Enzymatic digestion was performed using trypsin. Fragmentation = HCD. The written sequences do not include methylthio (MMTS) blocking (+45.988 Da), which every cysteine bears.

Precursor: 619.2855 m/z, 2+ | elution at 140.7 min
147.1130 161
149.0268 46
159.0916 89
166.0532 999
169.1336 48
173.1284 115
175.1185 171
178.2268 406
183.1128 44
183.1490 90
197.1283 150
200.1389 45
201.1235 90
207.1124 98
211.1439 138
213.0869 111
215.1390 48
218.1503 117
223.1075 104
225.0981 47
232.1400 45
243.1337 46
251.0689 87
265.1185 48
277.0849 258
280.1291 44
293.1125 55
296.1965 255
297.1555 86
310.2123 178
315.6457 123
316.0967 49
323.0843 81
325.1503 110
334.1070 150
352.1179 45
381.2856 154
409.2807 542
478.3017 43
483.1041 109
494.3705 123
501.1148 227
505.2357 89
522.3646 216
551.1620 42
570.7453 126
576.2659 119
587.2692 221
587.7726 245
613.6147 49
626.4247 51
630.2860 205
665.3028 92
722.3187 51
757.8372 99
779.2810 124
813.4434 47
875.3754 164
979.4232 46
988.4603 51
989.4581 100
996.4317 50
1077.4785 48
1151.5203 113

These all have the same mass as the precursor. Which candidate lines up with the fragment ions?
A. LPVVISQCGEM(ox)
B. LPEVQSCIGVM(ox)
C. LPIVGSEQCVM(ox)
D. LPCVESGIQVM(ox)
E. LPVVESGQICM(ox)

It is A, LPVVISQCGEM(ox). Number of matched b and y ions: 7 for A, 3 for B, 3 for C, 3 for D and 4 for E.

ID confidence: secure, 99%
Marked peaks: {"y1": 166.0532, "b4": 409.2807, "y2-H2O": 277.0849, "PVV internal": 296.1965, "y4": 501.1148, "b5": 522.3646, "b3": 310.2123, "a4": 381.2856, "y3-H2O": 334.1070, "b2": 211.1439, "a5": 494.3705, "y4-H2O": 483.1041, "a2": 183.1490, "y3": 352.1179}